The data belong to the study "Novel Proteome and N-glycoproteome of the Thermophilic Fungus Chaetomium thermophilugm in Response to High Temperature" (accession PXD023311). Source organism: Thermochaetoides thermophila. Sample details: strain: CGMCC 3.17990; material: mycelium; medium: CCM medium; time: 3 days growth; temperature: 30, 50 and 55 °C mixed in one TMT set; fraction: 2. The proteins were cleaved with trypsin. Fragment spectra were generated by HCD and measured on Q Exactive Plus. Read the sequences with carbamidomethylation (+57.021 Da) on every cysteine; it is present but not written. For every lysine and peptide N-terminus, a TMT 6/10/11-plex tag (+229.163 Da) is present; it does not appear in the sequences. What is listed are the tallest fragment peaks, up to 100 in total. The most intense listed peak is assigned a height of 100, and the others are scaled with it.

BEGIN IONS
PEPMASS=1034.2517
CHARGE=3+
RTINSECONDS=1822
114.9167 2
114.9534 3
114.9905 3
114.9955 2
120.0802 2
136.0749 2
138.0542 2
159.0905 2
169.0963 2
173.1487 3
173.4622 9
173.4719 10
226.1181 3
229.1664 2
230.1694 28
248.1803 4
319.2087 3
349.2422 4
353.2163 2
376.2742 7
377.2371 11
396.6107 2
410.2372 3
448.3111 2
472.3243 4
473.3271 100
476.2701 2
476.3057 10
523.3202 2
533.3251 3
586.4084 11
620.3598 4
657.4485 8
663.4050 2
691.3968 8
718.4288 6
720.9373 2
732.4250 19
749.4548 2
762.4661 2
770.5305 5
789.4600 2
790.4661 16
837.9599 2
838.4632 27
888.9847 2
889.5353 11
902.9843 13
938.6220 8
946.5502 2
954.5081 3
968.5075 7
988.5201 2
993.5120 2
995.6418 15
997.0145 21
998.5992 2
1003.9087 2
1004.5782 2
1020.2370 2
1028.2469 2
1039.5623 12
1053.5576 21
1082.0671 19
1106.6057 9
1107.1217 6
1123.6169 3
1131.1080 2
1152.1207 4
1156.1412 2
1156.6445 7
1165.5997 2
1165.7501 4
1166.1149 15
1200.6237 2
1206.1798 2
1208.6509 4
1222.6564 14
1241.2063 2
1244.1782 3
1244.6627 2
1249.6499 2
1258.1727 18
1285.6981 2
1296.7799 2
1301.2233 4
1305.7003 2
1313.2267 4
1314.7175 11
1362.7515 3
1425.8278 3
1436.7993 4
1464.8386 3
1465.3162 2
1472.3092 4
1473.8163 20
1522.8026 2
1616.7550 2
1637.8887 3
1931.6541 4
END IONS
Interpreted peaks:
ion	m/z
y1	376.2742
y2	473.3271
y3	586.4084
y4	657.4485
y5	770.5305
y7	938.6220
y8	995.6418
y10	1165.7501
y11	1296.7799
y12	1425.8278
y18++	1156.1412
y20++	1241.2063
y22++	1313.2267
y23++	1362.7515
b1	377.2371
b2	476.3057
b3	533.3251
b4	620.3598
b5	691.3968
b6	790.4661
b7	889.5353
b8	946.5502
b10++	732.4250
b12++	838.4632
b13++	902.9843
b14++	968.5075
b15++	997.0145
b16++	1053.5576
b17++	1082.0671
b19++	1166.1149
b20++	1222.6564
b21++	1258.1727
b22++	1314.7175
b21-NH3++	1249.6499
b22-H2O++	1305.7003
a1	349.2422
a2	448.3111
a5	663.4050
a6	762.4661
parent-H2O+++	1028.2469
int. PA	169.0963
int. GPA	226.1181
int. PALA	353.2163
imm(F)	120.0802
tag ion	230.1694
Candidate: FVGSAVVGCKPDEMGIGPALAIPK - 99%
Molecular formula: C132[13C]12H237N30[15N]3O37S2
Share of listed intensity explained: 71%
Protein: acetyl-CoA C-acyltransferase (CTHT_0045020, G0S994)
Location: 298-321
Taxon: Chaetomium thermophilum
Observed mass: 3099.733 Da
Residues the ladder does not order: C9-K10, P11-D12, P18-A19